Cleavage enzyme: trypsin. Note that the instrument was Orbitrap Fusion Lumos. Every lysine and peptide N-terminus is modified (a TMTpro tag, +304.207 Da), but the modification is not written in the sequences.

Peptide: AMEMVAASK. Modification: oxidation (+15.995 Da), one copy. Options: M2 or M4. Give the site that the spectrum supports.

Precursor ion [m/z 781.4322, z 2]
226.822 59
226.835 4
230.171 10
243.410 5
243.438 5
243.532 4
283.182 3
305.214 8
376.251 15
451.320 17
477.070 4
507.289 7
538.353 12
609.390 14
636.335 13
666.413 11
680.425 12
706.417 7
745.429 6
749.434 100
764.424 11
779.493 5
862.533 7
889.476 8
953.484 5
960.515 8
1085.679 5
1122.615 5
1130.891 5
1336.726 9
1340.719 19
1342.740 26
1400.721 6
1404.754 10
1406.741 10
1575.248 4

M4 accounts for b_2 at 507.289 and b_3 at 636.335, which M2 cannot do. The residue carrying it is M4: AMEM(+15.99)VAASK.

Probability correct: 99%
What each peak is: 749.434 [parent-CH4SO^2] | 451.320 [y_1] | 376.251 [b_1] | 609.390 [y_3] | 636.335 [b_3] | 680.425 [y_4] | 538.353 [y_2] | 960.515 [b_7-CH4SO] | 305.214 [tag ion] | 889.476 [b_6-CH4SO] | 862.533 [y_6-CH4SO] | 507.289 [b_2] | 1122.615 [y_8-CH4SO] | 953.484 [b_6] | 779.493 [y_5]